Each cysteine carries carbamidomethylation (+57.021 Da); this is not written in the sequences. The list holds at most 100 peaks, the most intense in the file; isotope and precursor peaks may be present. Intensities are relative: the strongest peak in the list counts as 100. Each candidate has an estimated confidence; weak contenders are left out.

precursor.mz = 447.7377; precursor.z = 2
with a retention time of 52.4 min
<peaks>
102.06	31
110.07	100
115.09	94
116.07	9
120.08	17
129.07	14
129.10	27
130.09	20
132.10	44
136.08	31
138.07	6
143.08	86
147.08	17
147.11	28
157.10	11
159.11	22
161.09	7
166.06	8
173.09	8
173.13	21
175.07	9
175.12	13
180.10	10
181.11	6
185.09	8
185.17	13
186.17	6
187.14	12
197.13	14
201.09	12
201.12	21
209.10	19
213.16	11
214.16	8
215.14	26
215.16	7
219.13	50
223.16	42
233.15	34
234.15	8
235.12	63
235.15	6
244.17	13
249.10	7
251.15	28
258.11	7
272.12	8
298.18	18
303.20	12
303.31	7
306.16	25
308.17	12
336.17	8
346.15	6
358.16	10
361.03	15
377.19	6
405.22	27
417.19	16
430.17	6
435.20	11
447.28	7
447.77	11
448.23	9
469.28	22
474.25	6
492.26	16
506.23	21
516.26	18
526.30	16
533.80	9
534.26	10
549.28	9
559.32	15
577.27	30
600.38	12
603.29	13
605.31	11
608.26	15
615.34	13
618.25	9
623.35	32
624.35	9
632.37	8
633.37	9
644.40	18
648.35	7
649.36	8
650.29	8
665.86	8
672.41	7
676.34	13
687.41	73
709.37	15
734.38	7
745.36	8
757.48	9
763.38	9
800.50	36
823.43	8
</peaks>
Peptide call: AAEPHAVSL (0.99)
Calculated monoisotopic mass: 893.4607 Da
Bond coverage: 8 of 8
Measured neutral mass: 893.461 Da
Cleavage: one end was not made by the enzyme
Fragment matches:
102.06  immonium E
110.07  immonium H
115.09  a2
132.10  y1
143.08  b2
201.12  y2-H2O
219.13  y2
272.12  b3
306.16  int. PHA
308.17  int. HAV
405.22  int. PHAV
435.20  int. AEPH
492.26  int. PHAVS
506.23  b5
526.30  y5
549.28  a6
577.27  b6
623.35  y6
624.35  y6 isotope
648.35  a7
676.34  b7
734.38  y7-H2O
745.36  b8-H2O
823.43  y8

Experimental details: Proteins were proteolysed with trypsin. Fragmentation used: HCD.